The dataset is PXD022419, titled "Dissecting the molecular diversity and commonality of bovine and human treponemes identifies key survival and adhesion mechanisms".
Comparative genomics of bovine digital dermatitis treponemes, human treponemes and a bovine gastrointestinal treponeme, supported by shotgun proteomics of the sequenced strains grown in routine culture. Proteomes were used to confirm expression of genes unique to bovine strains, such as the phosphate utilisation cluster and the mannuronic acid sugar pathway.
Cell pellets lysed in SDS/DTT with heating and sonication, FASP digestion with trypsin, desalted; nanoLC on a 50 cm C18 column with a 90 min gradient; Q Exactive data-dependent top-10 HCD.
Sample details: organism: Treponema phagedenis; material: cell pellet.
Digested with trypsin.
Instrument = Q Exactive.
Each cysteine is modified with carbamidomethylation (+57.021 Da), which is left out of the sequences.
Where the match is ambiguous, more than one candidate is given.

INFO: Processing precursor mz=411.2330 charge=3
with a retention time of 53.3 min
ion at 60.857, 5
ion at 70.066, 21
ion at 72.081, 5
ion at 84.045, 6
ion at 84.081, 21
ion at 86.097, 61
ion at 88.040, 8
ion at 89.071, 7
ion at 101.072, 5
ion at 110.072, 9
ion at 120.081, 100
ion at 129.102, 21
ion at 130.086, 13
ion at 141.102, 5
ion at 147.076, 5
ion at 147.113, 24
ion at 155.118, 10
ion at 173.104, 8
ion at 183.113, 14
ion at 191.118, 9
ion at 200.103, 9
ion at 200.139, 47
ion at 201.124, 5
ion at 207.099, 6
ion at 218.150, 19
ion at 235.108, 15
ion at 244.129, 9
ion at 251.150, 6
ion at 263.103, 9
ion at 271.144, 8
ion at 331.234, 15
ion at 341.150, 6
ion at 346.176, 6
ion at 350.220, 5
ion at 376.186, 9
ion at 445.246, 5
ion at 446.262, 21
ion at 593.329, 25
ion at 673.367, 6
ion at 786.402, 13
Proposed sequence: FAQVLHLFEK
Probability correct: 60%
Observed mass: 1230.677 Da
Matched peaks:
ion at 60.857, 5 unassigned
ion at 70.066, 21 unassigned
ion at 72.081, 5 imm. V
ion at 84.045, 6 imm. E-H2O
ion at 84.081, 21 imm. K-NH3
ion at 86.097, 61 imm. L/I
ion at 88.040, 8 unassigned
ion at 89.071, 7 unassigned
ion at 101.072, 5 imm. Q
ion at 110.072, 9 imm. H
ion at 120.081, 100 imm. F
ion at 129.102, 21 y1-H2O
ion at 130.086, 13 y1-NH3
ion at 141.102, 5 unassigned
ion at 147.076, 5 unassigned
ion at 147.113, 24 y1
ion at 155.118, 10 unassigned
ion at 173.104, 8 unassigned
ion at 183.113, 14 unassigned
ion at 191.118, 9 a2
ion at 200.103, 9 unassigned
ion at 200.139, 47 unassigned
ion at 201.124, 5 unassigned
ion at 207.099, 6 unassigned
ion at 218.150, 19 unassigned
ion at 235.108, 15 unassigned
ion at 244.129, 9 unassigned
ion at 251.150, 6 unassigned
ion at 263.103, 9 unassigned
ion at 271.144, 8 unassigned
ion at 331.234, 15 unassigned
ion at 341.150, 6 unassigned
ion at 346.176, 6 unassigned
ion at 350.220, 5 internal-VLH
ion at 376.186, 9 unassigned
ion at 445.246, 5 unassigned
ion at 446.262, 21 unassigned
ion at 593.329, 25 unassigned
ion at 673.367, 6 y5
ion at 786.402, 13 unassigned